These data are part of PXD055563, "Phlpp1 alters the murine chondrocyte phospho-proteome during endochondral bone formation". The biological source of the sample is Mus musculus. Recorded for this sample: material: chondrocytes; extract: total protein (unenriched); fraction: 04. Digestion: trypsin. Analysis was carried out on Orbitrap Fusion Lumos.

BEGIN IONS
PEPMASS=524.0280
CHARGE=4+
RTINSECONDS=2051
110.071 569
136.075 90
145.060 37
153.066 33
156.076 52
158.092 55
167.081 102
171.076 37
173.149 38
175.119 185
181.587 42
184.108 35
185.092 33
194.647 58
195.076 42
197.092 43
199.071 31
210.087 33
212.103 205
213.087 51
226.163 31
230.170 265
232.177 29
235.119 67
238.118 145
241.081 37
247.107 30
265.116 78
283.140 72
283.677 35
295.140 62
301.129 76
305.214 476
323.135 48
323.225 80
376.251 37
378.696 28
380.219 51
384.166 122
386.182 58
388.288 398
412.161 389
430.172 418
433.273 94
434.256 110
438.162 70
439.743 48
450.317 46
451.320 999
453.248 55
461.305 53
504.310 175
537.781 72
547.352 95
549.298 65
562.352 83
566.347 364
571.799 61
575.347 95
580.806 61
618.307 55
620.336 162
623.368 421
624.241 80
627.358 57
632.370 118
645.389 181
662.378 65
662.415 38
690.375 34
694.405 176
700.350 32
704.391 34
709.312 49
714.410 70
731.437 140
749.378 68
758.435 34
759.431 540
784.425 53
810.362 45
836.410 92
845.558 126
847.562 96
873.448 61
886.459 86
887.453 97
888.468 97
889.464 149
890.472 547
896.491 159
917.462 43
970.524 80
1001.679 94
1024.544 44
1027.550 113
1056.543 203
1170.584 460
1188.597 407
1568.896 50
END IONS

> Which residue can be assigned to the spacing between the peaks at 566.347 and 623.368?
Observed 57.021, residue mass 57.021, matched to glycine (G).

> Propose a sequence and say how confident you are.
1. EYHPDK[+304.2071]NPNAGDK[+304.2071], 99%

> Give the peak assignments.
451.320 [y(1)] | 226.163 [y(1)++] | 566.347 [y(2)] | 283.677 [y(2)++] | 623.368 [y(3)] | 694.405 [y(4)] | 430.172 [b(3)] | 537.781 [b(6)++] | 1188.597 [b(7)] | 700.350 [b(9)++] | 888.468 [y(6)-NH3] | 412.161 [b(3)-H2O] | 624.241 [b(5)-H2O] | 1056.543 [b(6)-H2O] | 1170.584 [b(7)-H2O] | 265.116 [a(2)] | 283.140 [int. PNA] | 645.389 [int. PDK[+304.2071]] | 662.378 [int. DK[+304.2071]N] | 759.431 [int. PDK[+304.2071]N] | 970.524 [int. PDK[+304.2071]NPN] | 110.071 [H immonium] | 136.075 [Y immonium] | 305.214 [whole tag]

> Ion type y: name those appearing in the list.
y1, y2, y3 and y4.

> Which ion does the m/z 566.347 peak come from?
Peak at m/z 566.347, assigned y(2): the last 2 residues (DK), charge 1+.

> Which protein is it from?
DnaJ homolog subfamily A member 2 (Dnaja2, Q9QYJ0), residues 34 to 46.

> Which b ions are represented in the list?
b3, b6, b7 and b9.